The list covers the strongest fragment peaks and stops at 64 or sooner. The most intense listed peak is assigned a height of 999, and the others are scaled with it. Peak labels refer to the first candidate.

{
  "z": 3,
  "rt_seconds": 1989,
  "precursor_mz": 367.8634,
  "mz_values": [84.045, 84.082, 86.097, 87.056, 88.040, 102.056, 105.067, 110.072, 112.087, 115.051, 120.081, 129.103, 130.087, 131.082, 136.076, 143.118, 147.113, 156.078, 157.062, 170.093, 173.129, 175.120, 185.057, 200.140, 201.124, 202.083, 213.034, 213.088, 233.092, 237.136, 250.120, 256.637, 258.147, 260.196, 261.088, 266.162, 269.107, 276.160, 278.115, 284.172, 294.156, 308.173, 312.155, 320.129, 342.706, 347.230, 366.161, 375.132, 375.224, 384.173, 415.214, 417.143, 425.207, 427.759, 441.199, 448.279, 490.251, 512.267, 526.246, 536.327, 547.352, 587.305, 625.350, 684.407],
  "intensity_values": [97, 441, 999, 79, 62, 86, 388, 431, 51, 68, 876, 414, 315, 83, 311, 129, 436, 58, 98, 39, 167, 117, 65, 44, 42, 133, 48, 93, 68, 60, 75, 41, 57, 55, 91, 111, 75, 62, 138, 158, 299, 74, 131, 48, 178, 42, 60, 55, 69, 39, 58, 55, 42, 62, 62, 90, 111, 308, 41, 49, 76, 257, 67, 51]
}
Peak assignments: 147.113 y(1), 260.196 y(2), 347.230 y(3), 448.279 y(4), 547.352 y(5), 684.407 y(6), 342.706 y(6)^2, 427.759 y(8)^2, 129.103 y(1)-H2O, 130.087 y(1)-NH3, 308.173 internal GLH, 84.082 imm. K-NH3, 86.097 imm. L/I, 110.072 imm. H
Ranked matches:
1. SC[Carbamidomethyl]GLHVTSIK	0.99
PTMs: carbamidomethylation on C2
Elemental formula: C46H80N14O15S
Calculated monoisotopic mass: 1100.5648 Da
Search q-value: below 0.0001
From protein: CTP synthase 1 (CTPS1, P17812)
Neutral mass: 1100.568 Da
Residues whose order the peaks leave open: S1-C2, G3-L4

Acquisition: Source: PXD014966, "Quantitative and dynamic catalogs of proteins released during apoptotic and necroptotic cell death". Organism(s): Homo sapiens. Conditions of this sample: time: 3 h; method: label-free. Digestion enzyme: trypsin. Fragmentation technique: HCD.